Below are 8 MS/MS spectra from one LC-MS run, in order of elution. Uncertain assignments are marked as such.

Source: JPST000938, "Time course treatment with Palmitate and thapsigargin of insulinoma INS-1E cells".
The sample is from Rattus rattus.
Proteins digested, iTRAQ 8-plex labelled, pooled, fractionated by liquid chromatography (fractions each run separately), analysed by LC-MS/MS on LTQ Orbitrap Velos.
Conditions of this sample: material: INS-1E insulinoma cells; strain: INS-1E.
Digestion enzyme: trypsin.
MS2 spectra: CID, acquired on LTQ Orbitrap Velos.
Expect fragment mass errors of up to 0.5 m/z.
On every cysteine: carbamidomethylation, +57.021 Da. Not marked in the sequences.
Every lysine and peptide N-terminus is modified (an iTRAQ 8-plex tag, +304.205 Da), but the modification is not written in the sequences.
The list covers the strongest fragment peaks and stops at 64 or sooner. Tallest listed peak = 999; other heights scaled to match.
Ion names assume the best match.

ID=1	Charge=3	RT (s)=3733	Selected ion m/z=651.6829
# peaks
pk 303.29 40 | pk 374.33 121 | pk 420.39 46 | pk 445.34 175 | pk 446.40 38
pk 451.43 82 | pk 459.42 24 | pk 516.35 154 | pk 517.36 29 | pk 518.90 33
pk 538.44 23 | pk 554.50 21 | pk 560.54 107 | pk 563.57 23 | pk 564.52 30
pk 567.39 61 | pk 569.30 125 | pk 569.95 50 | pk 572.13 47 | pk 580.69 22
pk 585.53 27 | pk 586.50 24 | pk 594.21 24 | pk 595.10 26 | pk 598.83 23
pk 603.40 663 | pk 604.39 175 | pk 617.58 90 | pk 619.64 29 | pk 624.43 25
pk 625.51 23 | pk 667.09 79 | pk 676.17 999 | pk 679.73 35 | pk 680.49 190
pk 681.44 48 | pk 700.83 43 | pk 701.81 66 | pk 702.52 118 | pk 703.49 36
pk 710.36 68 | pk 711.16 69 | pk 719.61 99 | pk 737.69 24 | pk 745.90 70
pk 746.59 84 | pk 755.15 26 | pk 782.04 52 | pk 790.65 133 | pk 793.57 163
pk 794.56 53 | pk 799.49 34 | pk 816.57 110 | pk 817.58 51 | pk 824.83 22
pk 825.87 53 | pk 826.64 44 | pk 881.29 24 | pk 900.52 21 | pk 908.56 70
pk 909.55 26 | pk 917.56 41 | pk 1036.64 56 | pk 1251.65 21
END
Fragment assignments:
y2: 303.29
y3: 374.33
y4: 445.34
y5: 516.35
y6: 603.40
y7: 702.52
y8: 816.57
y9: 917.56
y9^2: 459.42
b1: 420.39
b2: 567.39
b3: 680.49
b4: 793.57
b5: 908.56
b6: 1036.64
b7^2: 569.30
b8: 1251.65
b9^2: 676.17
b10^2: 719.61
b11^2: 755.15
b12^2: 790.65
y8-NH3: 799.49
y9-NH3: 900.52
b7-H2O^2: 560.54
b8-H2O^2: 617.58
y4 isotope: 446.40
y5 isotope: 517.36
y6 isotope: 604.39
b3 isotope: 681.44
y7 isotope: 703.49
b4 isotope: 794.56
y8 isotope: 817.58
b5 isotope: 909.55
Match: N[Deamidated]FILDQTNVSAAAQR
Estimated confidence: 99%
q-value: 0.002
Order not fixed by the main ion series: Q14-R15

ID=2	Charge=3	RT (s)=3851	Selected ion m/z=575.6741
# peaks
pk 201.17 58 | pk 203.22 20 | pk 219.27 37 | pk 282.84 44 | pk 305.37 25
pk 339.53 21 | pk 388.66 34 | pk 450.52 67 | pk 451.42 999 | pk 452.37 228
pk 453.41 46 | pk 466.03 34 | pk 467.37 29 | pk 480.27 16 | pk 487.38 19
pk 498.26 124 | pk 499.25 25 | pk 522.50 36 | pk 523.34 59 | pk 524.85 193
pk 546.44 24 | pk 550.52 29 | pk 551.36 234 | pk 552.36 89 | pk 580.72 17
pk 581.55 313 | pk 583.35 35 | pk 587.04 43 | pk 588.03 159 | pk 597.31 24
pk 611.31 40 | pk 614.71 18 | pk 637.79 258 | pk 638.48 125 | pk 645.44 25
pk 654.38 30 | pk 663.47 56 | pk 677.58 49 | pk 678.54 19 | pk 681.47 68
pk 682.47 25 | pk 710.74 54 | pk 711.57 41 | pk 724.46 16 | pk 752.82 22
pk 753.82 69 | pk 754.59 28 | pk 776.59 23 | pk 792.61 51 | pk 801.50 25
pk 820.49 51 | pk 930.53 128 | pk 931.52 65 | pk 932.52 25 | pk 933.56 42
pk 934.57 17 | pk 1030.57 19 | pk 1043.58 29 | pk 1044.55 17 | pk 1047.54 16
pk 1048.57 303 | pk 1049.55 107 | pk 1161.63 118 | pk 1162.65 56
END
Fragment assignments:
y1: 451.42
y2^2: 282.84
y3: 677.58
y4: 792.61
y8^2: 588.03
b2: 551.36
b5: 820.49
b6: 933.56
b6^2: 467.37
b7: 1048.57
b7^2: 524.85
b8: 1161.63
b8^2: 581.55
y2-H2O: 546.44
a2: 523.34
y9^2 or b9^2: 637.79
b2 isotope: 552.36
y3 isotope: 678.54
b6 isotope: 934.57
b7 isotope: 1049.55
b8 isotope: 1162.65
Match: M[Oxidation]VPN[Deamidated]GLDILK
Estimated confidence: 95%
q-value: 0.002
Order not fixed by the main ion series: M1-V2, P3-G5

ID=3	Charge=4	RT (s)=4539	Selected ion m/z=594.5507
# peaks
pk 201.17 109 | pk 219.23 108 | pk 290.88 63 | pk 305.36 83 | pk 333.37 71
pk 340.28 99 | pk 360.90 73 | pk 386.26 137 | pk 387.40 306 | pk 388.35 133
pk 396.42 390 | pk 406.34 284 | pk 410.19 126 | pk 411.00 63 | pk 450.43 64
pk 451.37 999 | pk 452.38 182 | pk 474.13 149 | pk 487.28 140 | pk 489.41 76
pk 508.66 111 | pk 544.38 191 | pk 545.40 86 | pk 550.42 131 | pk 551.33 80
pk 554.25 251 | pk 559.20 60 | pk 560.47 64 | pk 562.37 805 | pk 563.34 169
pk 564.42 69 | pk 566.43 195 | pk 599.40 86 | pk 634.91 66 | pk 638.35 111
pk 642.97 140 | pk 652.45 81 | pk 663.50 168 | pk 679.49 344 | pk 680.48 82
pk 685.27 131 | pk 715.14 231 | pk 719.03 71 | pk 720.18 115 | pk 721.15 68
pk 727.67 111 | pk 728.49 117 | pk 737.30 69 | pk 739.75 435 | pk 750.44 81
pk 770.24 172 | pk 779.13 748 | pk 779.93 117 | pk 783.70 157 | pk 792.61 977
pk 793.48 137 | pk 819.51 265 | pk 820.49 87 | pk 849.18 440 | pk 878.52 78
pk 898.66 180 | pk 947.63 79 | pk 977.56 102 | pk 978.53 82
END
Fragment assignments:
y1: 451.37
y2^2: 290.88
y3: 679.49
y3^2: 340.28
y4: 792.61
y7^2: 599.40
y8^2: 634.91
y9^2: 715.14
y10^2: 779.13
b1: 406.34
b2: 566.43
b5: 819.51
b6: 947.63
b7^2: 554.25
b12^2: 849.18
b13^2: 898.66
b10-H2O^2: 719.03
b9^2 or b3: 663.50
y1 isotope: 452.38
y3 isotope: 680.48
y4 isotope: 793.48
b5 isotope: 820.49
Match: TCD[Dehydrated]GVQCAFEELVEK
Estimated confidence: 55%
Runners-up: T[Dehydrated]CDGVQCAFEELVEK, probability 35%
The peaks do not settle the modification site.

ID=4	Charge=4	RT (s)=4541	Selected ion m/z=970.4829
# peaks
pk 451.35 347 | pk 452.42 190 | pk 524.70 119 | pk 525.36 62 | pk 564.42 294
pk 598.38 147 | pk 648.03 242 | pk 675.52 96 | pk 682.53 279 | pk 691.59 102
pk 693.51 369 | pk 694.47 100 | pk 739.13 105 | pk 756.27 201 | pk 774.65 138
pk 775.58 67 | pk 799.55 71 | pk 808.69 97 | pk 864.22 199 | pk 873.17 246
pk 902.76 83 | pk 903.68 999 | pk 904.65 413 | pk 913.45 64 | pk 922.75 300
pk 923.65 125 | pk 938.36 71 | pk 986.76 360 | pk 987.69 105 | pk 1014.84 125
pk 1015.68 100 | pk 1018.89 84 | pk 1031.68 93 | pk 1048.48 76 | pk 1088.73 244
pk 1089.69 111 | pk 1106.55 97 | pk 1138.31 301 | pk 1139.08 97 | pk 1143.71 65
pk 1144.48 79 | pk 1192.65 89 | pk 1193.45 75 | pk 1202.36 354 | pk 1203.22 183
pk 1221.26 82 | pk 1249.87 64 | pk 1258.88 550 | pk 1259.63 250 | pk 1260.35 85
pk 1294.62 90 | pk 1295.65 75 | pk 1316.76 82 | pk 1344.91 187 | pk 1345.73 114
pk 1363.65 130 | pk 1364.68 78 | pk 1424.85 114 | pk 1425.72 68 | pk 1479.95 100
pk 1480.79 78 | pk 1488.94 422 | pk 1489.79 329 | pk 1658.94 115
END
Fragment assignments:
y1: 451.35
y2: 564.42
y3: 693.51
y5: 903.68
y6: 1031.68
y10^2: 739.13
y15^2: 1018.89
b7: 1048.48
b7^2: 524.70
b8^2: 598.38
b9: 1294.62
b9^2: 648.03
b10^2: 691.59
b12^2: 808.69
b13^2: 873.17
b14^2: 922.75
b15^2: 986.76
b17^2: 1088.73
b18^2: 1138.31
b19^2: 1202.36
b20^2: 1258.88
b22^2: 1344.91
b23^2: 1424.85
b24^2: 1488.94
y3-H2O: 675.52
b14-H2O^2: 913.45
b24-H2O^2: 1479.95
y9^2 or b10-H2O^2: 682.53
b10-H2O or y9: 1363.65
y3 isotope: 694.47
y5 isotope: 904.65
b9 isotope: 1295.65
Match: HGFETGDFVSFSEVQGM[Oxidation]VQLN[Deamidated]GCQPIEIK
Estimated confidence: 90%
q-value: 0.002
Order not fixed by the main ion series: H1-D7, F11-S12, G16-M17, N21-G22, P25-I26

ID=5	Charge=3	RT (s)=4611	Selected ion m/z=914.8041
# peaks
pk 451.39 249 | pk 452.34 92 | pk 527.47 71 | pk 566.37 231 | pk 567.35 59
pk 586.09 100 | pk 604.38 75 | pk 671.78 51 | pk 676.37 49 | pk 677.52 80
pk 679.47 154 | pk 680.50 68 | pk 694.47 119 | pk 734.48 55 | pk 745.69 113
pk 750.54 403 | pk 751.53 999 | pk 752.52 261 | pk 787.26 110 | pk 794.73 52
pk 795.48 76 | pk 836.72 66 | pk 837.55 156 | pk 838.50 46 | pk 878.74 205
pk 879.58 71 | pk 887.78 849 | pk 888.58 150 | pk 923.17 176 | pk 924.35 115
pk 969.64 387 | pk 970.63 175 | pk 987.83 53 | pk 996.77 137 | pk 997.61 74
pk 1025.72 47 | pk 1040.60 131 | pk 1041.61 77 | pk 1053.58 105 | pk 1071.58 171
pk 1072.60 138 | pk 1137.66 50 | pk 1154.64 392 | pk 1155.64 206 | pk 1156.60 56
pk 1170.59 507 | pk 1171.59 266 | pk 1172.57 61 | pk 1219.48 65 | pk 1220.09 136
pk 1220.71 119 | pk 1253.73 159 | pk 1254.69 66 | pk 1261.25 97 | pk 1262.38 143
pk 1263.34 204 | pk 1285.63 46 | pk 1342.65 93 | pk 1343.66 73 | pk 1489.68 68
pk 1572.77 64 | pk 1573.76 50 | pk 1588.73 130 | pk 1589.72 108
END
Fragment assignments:
y1: 451.39
y3: 694.47
y4: 751.53
y6: 969.64
y7: 1040.60
y8: 1154.64
y9: 1253.73
y12: 1572.77
y12^2: 787.26
y13^2: 836.72
b3: 679.47
b4: 750.54
b5: 837.55
b7: 1071.58
b8: 1170.59
b8^2: 586.09
b9: 1285.63
b10: 1342.65
b11: 1489.68
b11^2: 745.69
b12: 1588.73
b14^2: 887.78
b15^2: 923.17
b16^2: 996.77
y3-H2O: 676.37
y3-NH3: 677.52
y4-NH3: 734.48
b7-H2O: 1053.58
b14-H2O^2: 878.74
y2 or b2: 566.37
b3 isotope: 680.50
y4 isotope: 752.52
b5 isotope: 838.50
y6 isotope: 970.63
y7 isotope: 1041.61
b7 isotope: 1072.60
y8 isotope: 1155.64
b8 isotope: 1171.59
y9 isotope: 1254.69
b10 isotope: 1343.66
y12 isotope: 1573.76
b12 isotope: 1589.72
Match: M[Oxidation]NLASSFVN[Deamidated]GFVNAAFGQDK
Estimated confidence: 95%
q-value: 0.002
Order not fixed by the main ion series: M1-L3, S6-F7, Q18-D19

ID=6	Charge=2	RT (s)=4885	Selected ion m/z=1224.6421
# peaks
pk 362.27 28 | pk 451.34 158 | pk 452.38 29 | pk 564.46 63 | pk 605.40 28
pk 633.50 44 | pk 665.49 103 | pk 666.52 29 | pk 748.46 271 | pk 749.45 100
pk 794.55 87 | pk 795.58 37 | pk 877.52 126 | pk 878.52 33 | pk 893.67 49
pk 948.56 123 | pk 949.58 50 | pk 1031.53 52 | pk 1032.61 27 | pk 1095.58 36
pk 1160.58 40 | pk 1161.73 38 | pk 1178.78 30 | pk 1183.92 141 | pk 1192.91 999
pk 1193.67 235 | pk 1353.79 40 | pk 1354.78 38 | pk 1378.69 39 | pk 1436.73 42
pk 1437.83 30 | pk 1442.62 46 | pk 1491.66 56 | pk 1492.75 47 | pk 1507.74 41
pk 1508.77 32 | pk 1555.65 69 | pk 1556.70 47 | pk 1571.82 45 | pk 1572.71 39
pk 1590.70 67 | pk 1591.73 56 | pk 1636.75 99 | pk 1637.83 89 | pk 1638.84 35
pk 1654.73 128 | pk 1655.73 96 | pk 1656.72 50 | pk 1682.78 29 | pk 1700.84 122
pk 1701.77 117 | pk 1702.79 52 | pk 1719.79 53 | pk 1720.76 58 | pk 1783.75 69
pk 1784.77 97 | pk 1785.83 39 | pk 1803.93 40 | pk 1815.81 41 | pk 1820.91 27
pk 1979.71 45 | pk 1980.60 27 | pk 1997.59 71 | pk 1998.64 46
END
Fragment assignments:
y1: 451.34
y2: 564.46
y3: 665.49
y4: 794.55
y5: 893.67
y8: 1353.79
y10: 1571.82
y11: 1700.84
y12: 1815.81
b1: 362.27
b4: 633.50
b5: 748.46
b6: 877.52
b7: 948.56
b8: 1095.58
b10: 1442.62
b11: 1555.65
b12: 1654.73
b13: 1783.75
b12-H2O: 1636.75
a4: 605.40
y1 isotope: 452.38
y3 isotope: 666.52
b5 isotope: 749.45
y4 isotope: 795.58
b6 isotope: 878.52
b7 isotope: 949.58
y8 isotope: 1354.78
b11 isotope: 1556.70
y10 isotope: 1572.71
b12-H2O isotope: 1637.83
b12 isotope: 1655.73
y11 isotope: 1701.77
Match: GTGLDEAM[Oxidation]EW[Dioxidation]LVETLK
Estimated confidence: 80%
Runners-up: none of these, probability 20%

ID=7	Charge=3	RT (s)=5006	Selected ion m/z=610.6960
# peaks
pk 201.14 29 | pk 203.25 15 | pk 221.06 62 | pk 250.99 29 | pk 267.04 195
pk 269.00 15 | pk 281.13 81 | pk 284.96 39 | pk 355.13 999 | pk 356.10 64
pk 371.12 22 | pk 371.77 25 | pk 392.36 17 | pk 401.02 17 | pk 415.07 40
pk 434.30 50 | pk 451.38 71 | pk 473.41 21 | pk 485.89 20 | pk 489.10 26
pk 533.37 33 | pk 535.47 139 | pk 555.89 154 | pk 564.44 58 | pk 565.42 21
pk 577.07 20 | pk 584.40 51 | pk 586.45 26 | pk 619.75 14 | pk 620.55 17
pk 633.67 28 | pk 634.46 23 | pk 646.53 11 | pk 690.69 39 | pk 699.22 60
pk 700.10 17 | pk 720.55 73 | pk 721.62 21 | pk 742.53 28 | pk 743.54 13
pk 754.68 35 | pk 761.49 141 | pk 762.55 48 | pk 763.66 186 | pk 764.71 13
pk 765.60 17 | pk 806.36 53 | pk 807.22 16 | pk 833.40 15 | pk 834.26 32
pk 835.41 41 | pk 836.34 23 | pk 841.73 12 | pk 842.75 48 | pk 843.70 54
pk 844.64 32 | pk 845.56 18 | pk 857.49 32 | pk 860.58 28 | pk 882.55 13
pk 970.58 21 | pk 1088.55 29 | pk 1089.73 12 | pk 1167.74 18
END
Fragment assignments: no ion series assigned
Match: unidentified

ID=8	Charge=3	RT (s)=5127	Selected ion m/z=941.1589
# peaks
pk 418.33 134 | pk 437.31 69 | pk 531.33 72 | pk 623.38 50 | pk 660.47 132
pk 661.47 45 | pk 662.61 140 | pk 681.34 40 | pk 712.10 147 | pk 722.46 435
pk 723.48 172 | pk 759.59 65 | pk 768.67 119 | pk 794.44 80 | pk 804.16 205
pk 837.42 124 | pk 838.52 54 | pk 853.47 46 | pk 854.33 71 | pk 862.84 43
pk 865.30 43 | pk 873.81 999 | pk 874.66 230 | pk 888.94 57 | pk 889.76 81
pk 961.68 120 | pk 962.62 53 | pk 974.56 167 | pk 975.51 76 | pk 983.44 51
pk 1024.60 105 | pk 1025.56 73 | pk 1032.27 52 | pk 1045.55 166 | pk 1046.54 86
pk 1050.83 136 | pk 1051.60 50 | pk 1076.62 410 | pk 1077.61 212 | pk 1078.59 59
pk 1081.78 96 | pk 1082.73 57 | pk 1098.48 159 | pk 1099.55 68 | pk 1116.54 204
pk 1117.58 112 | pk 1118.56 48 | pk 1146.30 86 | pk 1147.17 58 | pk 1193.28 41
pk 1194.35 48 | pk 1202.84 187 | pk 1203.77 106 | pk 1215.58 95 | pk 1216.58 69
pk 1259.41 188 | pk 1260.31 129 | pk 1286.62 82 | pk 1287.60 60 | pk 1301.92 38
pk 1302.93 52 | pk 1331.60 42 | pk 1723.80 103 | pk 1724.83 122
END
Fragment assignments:
y3: 437.31
y5: 623.38
y6: 722.46
y7: 837.42
y8: 974.56
y9: 1045.55
y10: 1116.54
y11: 1215.58
y12: 1286.62
y16: 1723.80
y19^2: 1032.27
y20^2: 1081.78
y21^2: 1146.30
y22^2: 1202.84
b1: 418.33
b2: 531.33
b3: 660.47
b6: 983.44
b9^2: 662.61
b10^2: 712.10
b11^2: 768.67
b12^2: 804.16
b14^2: 888.94
b17^2: 1050.83
b20^2: 1193.28
b7 or y10-H2O: 1098.48
b3 isotope: 661.47
y6 isotope: 723.48
y7 isotope: 838.52
y8 isotope: 975.51
y9 isotope: 1046.54
y10 isotope: 1117.58
y11 isotope: 1216.58
y12 isotope: 1287.60
y16 isotope: 1724.83
Match: LLEVSDDPQVLAVAAHDVGEYVR with a sodium ion in place of a proton (+21.982 Da) (unlocalised)
Estimated confidence: 90%